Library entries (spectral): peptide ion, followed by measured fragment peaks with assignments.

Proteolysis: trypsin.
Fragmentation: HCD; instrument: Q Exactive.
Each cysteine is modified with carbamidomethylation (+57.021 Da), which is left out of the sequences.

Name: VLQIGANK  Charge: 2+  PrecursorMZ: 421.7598
72.081  100.0 [Imm-V]
86.097  69.2 [Imm-L/I]
185.165  58.2 [a2]
213.160  23.1 [b2]
136.076  18.3
143.118  15.4 [int IG-CO]
129.102  14.3 [y1-H2O]
101.071  12.3 [Imm-Q]
532.284  11.0
631.353  10.9
261.156  9.2 [y2]
433.216  8.9
629.279  8.8
389.214  8.6 [y4]
502.299  8.2 [y5]
120.081  7.5
175.119  7.2
171.113  7.1 [int IG]
613.331  7.0 [y6-NH3]
70.066  6.7
84.081  6.5 [Imm-K-NH3]
147.113  6.4 [y1]
242.150  5.6 [int LQ]
110.072  5.2
744.427  5.1
514.254  5.0
630.357  4.9 [y6]
306.677  4.5
207.113  4.4
673.386  4.0
84.045  4.0 [Imm-Q-NH3]
171.149  3.9
116.071  3.1
371.685  3.1
341.218  3.0 [b3]
244.129  3.0 [y2-NH3]
197.129  3.0
609.264  2.9
226.118  2.8
157.134  2.8
299.139  2.6
130.087  2.4 [y1-NH3]
742.362  2.3
300.156  2.2
612.348  2.2
516.314  2.2
312.179  2.2
257.630  1.8
214.155  1.8 [int LQ-CO]
743.442  1.7 [y7]
243.109  1.6 [int GAN]
258.109  1.5
312.229  1.4
Confidence: almost certain

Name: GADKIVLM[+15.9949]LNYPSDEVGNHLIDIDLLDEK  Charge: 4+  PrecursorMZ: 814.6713
1011.506  100.0 [y18^2]
697.424  48.0 [b7]
844.460  42.9 [b8]
584.341  40.4 [b6]
276.155  35.7 [y2]
1073.575  29.3 [y9]
1188.627  27.2
391.181  26.6 [y3]
258.145  26.0 [y2-H2O]
485.272  24.6 [b5]
617.829  24.2 [b11^2]
422.733  23.4 [b8^2]
1071.588  23.3 [b10]
962.980  22.3 [y17^2]
974.505  20.6
228.134  20.2 [int LN]
261.127  17.5 [int LM[+15.9949]]
1002.999  17.2 [y18-NH3^2]
429.161  16.5 [int PSDE]
780.461  15.4 [b8-CH4SO]
504.267  15.1 [y4]
1494.776  15.0 [y13]
674.672  14.8 [y18^3]
617.351  14.5 [y5]
746.395  14.4
1093.037  13.5 [y19^2]
1186.657  13.4 [y10]
304.161  13.3
990.524  12.8
375.169  12.5 [int M[+15.9949]LN]
1163.531  12.5
957.550  11.9 [b9]
408.735  11.5
836.353  11.1
859.480  10.9
300.118  10.4 [int PSD]
250.118  10.2
949.440  10.1
703.334  9.8
1405.660  9.7
418.681  9.7
372.188  9.5 [b4]
1150.556  9.3
1746.855  8.8
1048.499  8.6
1002.498  8.6 [y18-H2O^2]
233.131  8.5 [int LM[+15.9949]-CO]
797.932  8.4 [y14^2 M+1]
1234.653  8.2 [b11]
797.426  7.7 [y14^2]
919.966  7.7
229.118  7.7 [int EV]
861.948  7.7 [y15^2]
528.231  7.6 [int PSDEV]
244.129  7.3 [int DK]
467.261  7.3 [b5-H2O]
1323.718  7.2 [y11]
488.254  6.8 [int LM[+15.9949]LN]
1235.638  6.8
585.829  6.7
582.271  6.7
346.176  6.4
1007.593  6.1 [b10-CH4SO]
240.134  6.1
Confidence: almost certain

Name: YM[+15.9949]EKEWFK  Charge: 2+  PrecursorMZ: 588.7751
136.076  100.0 [Imm-Y]
129.102  54.1 [y1-H2O]
230.081  52.9
147.113  51.9 [y1]
84.081  44.1 [Imm-K-NH3]
86.097  36.3
130.086  31.5 [y1-NH3]
120.081  26.9 [Imm-F]
556.774  24.8 [precursor-CH4SO^2]
866.440  23.7 [y6]
294.181  18.8 [y2]
219.113  17.1
247.108  16.2 [b2-CH4SO]
507.242  12.5 [y7^2]
480.260  11.6 [y3]
130.065  11.3
475.242  10.5 [y7-CH4SO^2]
311.106  10.0 [b2]
737.397  9.6 [y5]
102.055  9.2 [Imm-E]
720.388  8.2
159.091  8.1 [Imm-W]
949.479  7.8 [y7-CH4SO]
609.303  7.8 [y4]
84.045  7.2 [Imm-E-H2O]
240.134  7.1 [int EK-H2O]
476.223  7.1
185.165  6.5
288.203  5.6
258.145  5.5 [int EK]
201.123  4.8
649.352  4.6
848.430  4.5 [y6-H2O]
591.293  4.5 [y4-H2O]
697.284  4.4 [b5]
344.091  4.4
110.072  4.3
376.150  4.2 [b3-CH4SO]
469.724  4.1
215.139  4.0
633.288  4.0 [b5-CH4SO]
277.085  3.9 [int M[+15.9949]E]
883.365  3.9 [b6]
175.119  3.8
966.437  3.7 [b7-CH4SO]
91.055  3.7
276.170  3.5 [y2-H2O]
101.071  3.5
213.160  3.2
1013.476  3.2 [y7]
186.123  3.1
119.049  3.1
548.264  3.1
187.144  3.0
440.147  3.0 [b3]
294.079  3.0
457.176  3.0
1030.437  2.9 [b7]
157.133  2.9
555.258  2.8
316.129  2.7 [int EW]
147.044  2.7
306.160  2.7
501.723  2.7
Confidence: almost certain

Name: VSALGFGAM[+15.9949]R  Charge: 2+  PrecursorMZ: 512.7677
86.097  100.0 [Imm-L/I]
72.081  90.4 [Imm-V]
240.134  55.0 [b3-H2O]
590.304  47.8 [y6-CH4SO]
654.302  46.0 [y6]
169.097  33.9 [b2-H2O]
129.102  31.0
185.165  25.6
159.113  21.7 [a2]
187.108  21.1 [b2]
258.144  20.7 [b3]
157.133  20.6 [int AL-CO]
84.081  18.6
810.398  17.7
136.076  17.4
703.388  14.7 [y7-CH4SO]
120.081  14.6 [Imm-F]
147.113  13.9
101.071  13.4 [int GA-CO]
450.213  13.1 [y4]
175.119  13.0 [y1]
767.386  13.0 [y7]
774.425  12.7 [y8-CH4SO]
861.456  10.5 [y9-CH4SO]
597.281  9.8 [y5]
386.214  9.3 [y4-CH4SO]
838.424  9.1 [y8]
533.282  9.1 [y5-CH4SO]
129.066  8.8 [int GA]
130.086  8.1
925.454  7.9 [y9]
185.128  7.8 [int AL]
213.159  7.7
186.087  7.1
159.076  6.9 [int SA]
691.413  6.8
195.113  6.7
124.039  6.0
110.072  5.7
343.234  5.2
246.181  4.4
372.223  4.3
102.055  4.2
171.113  4.2 [int LG]
205.064  4.2
518.292  4.1
544.345  4.1
131.081  3.6 [int SA-CO]
188.037  3.6
84.045  3.5
416.239  3.5
647.337  3.3
272.160  3.3 [int SAL]
141.066  3.2 [int SA-H2O]
141.102  3.0
74.061  3.0
909.464  2.9
329.179  2.8 [int SALG]
200.139  2.7
143.118  2.7 [int LG-CO]
226.118  2.7
563.281  2.6
473.309  2.5
311.171  2.5
Confidence: almost certain